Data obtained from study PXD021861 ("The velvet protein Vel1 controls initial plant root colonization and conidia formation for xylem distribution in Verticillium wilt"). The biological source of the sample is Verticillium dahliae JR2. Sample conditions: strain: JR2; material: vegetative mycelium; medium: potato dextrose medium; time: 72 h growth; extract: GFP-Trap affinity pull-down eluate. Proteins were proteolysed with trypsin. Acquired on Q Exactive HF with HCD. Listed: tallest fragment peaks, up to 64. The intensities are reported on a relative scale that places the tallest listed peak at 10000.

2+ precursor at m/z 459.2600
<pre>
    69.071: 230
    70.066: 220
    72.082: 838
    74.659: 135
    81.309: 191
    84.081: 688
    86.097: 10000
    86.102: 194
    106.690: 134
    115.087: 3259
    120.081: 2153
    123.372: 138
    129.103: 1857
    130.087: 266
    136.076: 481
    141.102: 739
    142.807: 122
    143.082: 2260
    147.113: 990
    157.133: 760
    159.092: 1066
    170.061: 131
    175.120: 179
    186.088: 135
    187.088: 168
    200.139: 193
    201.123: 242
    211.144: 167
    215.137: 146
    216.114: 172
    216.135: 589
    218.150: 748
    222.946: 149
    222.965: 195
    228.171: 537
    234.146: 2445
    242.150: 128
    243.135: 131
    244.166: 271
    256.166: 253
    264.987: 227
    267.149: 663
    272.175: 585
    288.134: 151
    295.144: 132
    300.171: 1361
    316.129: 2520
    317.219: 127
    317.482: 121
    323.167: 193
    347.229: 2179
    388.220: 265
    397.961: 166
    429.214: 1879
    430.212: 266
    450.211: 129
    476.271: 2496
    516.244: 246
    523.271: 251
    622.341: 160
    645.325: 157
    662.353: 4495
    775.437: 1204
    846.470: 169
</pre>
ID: AAIWEISK 0.99
Mods: none
Elemental formula: C43H68N10O12
Precursor mass error: +4.0 ppm
Share of listed intensity explained: 79%
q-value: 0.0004
From protein: K Homology domain-containing protein (BJF96_g4430, A0A2J8E6H0)
Species: Verticillium dahliae
Observed mass: 916.505 Da
Identified fragments:
* 84.081 = Imm-K-NH3
* 86.097 = Imm-L/I
* 115.087 = a2
* 129.103 = y1-H2O
* 130.087 = y1-NH3
* 143.082 = b2
* 147.113 = y1
* 159.092 = Imm-W
* 201.123 = internal IS
* 215.137 = internal EI-CO
* 216.135 = y2-H2O
* 228.171 = a3
* 234.146 = y2
* 243.135 = internal EI
* 256.166 = b3
* 272.175 = internal IW-CO
* 288.134 = internal WE-CO
* 300.171 = internal IW
* 316.129 = internal WE
* 323.167 = y5-NH3^2+
* 347.229 = y3
* 388.220 = y6^2+
* 429.214 = internal IWE
* 476.271 = y4
* 516.244 = internal WEIS
* 645.325 = y5-NH3
* 662.353 = y5
* 775.437 = y6
* 846.470 = y7